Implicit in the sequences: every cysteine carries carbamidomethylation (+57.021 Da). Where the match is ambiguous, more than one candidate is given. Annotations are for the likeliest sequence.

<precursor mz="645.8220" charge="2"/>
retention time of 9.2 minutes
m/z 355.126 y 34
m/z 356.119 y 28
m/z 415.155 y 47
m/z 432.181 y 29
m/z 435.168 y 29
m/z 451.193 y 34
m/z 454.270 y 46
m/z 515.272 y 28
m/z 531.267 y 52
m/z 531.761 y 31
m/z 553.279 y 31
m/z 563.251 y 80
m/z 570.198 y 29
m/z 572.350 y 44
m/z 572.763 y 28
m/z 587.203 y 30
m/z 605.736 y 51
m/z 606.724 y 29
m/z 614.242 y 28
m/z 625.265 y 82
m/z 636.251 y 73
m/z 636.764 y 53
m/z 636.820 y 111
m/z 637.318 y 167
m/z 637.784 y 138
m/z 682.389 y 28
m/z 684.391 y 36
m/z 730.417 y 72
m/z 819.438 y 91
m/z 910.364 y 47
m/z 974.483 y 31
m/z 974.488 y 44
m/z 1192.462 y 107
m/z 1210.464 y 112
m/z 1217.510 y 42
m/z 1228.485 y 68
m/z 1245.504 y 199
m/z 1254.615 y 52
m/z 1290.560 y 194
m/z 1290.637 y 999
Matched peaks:
454.270 y4
682.389 y6 +LD
819.438 y7 +H
572.763 b10(2+)
355.126 b3-18
636.820 parent-18(2+)
637.318 parent-17(2+)
1290.637 parent
Possible sequences:
* EQDVHLDGIHK	highly likely
Modifications: none
Formula: C55H87N17O19
Error: -5.4 ppm
Share of listed intensity explained: 44%
Cleavages seen: 4 of 10
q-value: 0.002
Measured neutral mass: 1289.629 Da
Order not shown by the fragments: E1-V4, L6-D7, G8-H10

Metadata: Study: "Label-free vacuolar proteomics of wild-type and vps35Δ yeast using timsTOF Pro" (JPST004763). The sample comes from Saccharomyces cerevisiae. Recorded for this sample: strain: BY4741; material: isolated vacuoles; genotype: vps35 deletion; time: stationary phase. Enzymatic digestion was performed using trypsin. Tandem mass spectra were obtained on timsTOF Pro.